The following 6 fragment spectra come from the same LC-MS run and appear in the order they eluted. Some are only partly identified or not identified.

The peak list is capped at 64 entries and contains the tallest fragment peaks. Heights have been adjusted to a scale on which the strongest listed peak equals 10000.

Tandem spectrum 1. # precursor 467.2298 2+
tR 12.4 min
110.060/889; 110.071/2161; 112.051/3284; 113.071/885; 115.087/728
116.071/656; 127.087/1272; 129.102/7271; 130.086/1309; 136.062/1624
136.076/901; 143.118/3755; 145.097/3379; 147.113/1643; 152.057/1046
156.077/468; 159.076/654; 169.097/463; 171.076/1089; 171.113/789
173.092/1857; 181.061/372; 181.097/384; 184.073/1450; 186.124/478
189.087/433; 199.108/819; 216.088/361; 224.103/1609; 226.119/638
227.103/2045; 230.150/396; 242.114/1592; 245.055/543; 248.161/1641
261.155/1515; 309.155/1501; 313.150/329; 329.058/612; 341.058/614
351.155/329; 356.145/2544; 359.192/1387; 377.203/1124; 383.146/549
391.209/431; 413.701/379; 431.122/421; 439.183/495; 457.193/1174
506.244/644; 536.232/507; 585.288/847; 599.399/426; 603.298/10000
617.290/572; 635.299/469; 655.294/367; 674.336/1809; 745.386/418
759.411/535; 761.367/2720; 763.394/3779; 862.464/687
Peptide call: ATSAPEETK
Probability correct: 99%
Calculated monoisotopic mass: 932.4451 Da | Mass error: -0.0 ppm | Explained intensity: 48%
Peak annotations: 147.113 -> y1, 248.161 -> y2, 377.203 -> y3, 506.244 -> y4, 603.298 -> y5, 674.336 -> y6, 761.367 -> y7, 173.092 -> b2, 129.102 -> y1-H2O, 130.086 -> y1-NH3, 230.150 -> y2-H2O, 359.192 -> y3-H2O, 585.288 -> y5-H2O, 242.114 -> b3-H2O, 313.150 -> b4-H2O, 145.097 -> a2, 356.145 -> internal PEE, 457.193 -> internal PEET

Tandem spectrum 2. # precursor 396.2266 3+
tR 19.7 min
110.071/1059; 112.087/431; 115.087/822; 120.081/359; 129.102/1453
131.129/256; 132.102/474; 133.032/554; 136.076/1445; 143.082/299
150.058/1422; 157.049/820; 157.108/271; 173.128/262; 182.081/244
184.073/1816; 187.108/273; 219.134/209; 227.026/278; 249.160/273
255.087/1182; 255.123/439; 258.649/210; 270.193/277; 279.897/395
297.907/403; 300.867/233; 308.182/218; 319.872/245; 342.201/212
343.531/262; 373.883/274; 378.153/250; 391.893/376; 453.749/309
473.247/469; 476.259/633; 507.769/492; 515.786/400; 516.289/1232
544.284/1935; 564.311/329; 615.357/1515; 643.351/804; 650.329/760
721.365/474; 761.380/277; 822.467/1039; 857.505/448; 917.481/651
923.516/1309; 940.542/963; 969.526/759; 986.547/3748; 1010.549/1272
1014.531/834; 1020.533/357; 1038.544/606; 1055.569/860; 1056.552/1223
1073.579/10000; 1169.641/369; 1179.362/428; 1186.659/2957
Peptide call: unidentified
Some peaks fit a peptide that may have been co-isolated: AASRSAVM (2+), giving 143.082 -> b2, 150.058 -> y1, 473.247 -> b5, 544.284 -> b6, 643.351 -> b7, 650.329 -> y6, 721.365 -> y7

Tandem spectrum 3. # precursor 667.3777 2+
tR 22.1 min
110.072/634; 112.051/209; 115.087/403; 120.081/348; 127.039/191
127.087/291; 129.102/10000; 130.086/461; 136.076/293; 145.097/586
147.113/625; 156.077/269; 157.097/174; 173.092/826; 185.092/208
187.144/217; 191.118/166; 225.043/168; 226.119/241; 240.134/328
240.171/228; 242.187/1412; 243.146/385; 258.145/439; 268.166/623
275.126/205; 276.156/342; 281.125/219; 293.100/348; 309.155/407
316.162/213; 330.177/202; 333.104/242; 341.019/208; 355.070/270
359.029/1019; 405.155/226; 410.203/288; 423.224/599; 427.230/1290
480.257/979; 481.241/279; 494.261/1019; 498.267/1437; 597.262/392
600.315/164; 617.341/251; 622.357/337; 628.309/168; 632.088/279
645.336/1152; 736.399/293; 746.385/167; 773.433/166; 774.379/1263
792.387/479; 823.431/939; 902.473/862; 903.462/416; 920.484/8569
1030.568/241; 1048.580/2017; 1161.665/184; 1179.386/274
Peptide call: ATLKPSNKAFEK
Probability correct: 99%
Calculated monoisotopic mass: 1332.7402 Da | Mass error: +0.5 ppm | Explained intensity: 75%
Peak annotations: 147.113 -> y1, 276.156 -> y2, 423.224 -> y3, 494.261 -> y4, 622.357 -> y5, 736.399 -> y6, 823.431 -> y7, 920.484 -> y8, 1048.580 -> y9, 1161.665 -> y10, 173.092 -> b2, 129.102 -> y1-H2O, 130.086 -> y1-NH3, 258.145 -> y2-H2O, 902.473 -> y8-H2O, 903.462 -> y8-NH3, 1030.568 -> y9-H2O, 268.166 -> b3-H2O, 145.097 -> a2, 157.097 -> internal PS-CO, 185.092 -> internal PS, 242.187 -> internal LK, 243.146 -> internal NK, 330.177 -> internal SNK, 427.230 -> internal KPSN, 498.267 -> internal PSNKA, 645.336 -> internal PSNKAF, 120.081 -> imm(F)

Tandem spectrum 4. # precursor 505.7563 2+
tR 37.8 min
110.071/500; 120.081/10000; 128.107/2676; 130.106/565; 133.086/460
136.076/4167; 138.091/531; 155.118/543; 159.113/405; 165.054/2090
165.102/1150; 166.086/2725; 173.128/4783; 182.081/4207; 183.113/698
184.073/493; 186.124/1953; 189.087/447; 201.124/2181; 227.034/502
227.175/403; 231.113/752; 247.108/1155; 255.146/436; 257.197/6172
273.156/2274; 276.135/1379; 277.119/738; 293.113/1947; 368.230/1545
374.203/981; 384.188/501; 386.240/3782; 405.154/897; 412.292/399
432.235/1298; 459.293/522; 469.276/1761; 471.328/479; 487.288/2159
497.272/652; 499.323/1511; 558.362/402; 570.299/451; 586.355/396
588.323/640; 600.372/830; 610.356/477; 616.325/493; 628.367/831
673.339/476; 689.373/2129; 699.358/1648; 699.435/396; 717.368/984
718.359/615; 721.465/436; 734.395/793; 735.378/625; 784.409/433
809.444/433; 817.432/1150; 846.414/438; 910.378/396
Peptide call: FQRPSTQF
Probability correct: 95%
Calculated monoisotopic mass: 1009.4981 Da | Mass error: -0.1 ppm | Explained intensity: 26%
Peak annotations: 166.086 -> y1, 735.378 -> y6, 276.135 -> b2, 432.235 -> b3, 616.325 -> b5, 717.368 -> b6, 277.119 -> y2-NH3, 846.414 -> y7-NH3, 699.358 -> b6-H2O, 588.323 -> a5, 689.373 -> a6, 120.081 -> imm(F)

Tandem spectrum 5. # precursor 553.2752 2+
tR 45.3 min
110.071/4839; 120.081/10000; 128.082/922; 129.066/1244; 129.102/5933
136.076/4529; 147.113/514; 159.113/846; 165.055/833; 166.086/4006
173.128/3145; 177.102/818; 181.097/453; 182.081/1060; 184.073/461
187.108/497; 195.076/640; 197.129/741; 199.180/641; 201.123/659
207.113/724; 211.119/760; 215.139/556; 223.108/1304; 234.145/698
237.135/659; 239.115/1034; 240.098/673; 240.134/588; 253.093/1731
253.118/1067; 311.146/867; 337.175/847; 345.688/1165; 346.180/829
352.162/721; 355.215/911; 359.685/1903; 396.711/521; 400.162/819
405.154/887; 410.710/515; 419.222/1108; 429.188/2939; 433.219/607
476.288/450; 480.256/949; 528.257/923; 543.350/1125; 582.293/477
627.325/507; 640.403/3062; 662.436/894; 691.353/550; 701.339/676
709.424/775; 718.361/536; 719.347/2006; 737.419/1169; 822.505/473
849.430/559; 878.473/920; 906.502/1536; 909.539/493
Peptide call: QQKVDHFGF
Probability correct: 90%
Calculated monoisotopic mass: 1104.5352 Da | Mass error: +0.5 ppm | Explained intensity: 36%
Peak annotations: 166.086 -> y1, 223.108 -> y2, 849.430 -> y7, 352.162 -> y6-H2O^2, 239.115 -> b2-H2O, 240.098 -> b2-NH3, 582.293 -> b5-NH3, 718.361 -> b6-H2O, 719.347 -> b6-NH3, 359.685 -> b6-H2O^2, 433.219 -> b7-H2O^2, 400.162 -> internal DHF, 480.256 -> internal KVDH, 110.071 -> imm(H), 120.081 -> imm(F)

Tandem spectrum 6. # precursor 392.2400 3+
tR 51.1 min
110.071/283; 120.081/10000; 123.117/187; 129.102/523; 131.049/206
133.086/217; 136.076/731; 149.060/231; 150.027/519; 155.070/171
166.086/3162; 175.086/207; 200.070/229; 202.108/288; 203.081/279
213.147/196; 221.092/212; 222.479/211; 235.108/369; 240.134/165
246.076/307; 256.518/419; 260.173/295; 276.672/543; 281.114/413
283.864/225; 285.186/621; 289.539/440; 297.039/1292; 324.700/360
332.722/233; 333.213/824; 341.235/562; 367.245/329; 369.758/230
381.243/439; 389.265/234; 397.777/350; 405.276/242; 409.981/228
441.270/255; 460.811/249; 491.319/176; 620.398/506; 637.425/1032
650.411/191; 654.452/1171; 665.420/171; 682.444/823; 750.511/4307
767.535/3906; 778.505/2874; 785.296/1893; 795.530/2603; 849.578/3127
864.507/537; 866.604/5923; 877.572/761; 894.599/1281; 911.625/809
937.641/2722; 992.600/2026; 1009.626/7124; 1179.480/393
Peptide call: KQRRLLVDF
Probability correct: 99%
Calculated monoisotopic mass: 1173.6982 Da | Mass error: -0.0 ppm | Explained intensity: 63%
Peak annotations: 166.086 -> y1, 281.114 -> y2, 285.186 -> b4^2, 682.444 -> b5, 795.530 -> b6, 894.599 -> b7, 1009.626 -> b8, 240.134 -> b2-NH3, 120.081 -> b2-H2O^2, 276.672 -> b4-NH3^2, 665.420 -> b5-NH3, 332.722 -> b5-H2O^2, 333.213 -> b5-NH3^2, 778.505 -> b6-NH3, 389.265 -> b6-H2O^2, 877.572 -> b7-NH3, 992.600 -> b8-NH3, 654.452 -> a5, 767.535 -> a6, 866.604 -> a7, 441.270 -> internal QRR

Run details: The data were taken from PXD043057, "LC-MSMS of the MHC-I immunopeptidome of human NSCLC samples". The sample comes from Homo sapiens. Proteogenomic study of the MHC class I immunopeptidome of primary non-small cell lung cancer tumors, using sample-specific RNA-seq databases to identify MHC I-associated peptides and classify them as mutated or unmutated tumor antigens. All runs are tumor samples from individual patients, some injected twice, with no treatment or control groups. Recorded for this sample: material: lung tumor tissue; clinical group: non-small cell lung carcinoma; extract: MHC class I immunoprecipitation (W6/32), eluted peptides. Enzyme: none (no digestion step). MS/MS acquired on orbitrap.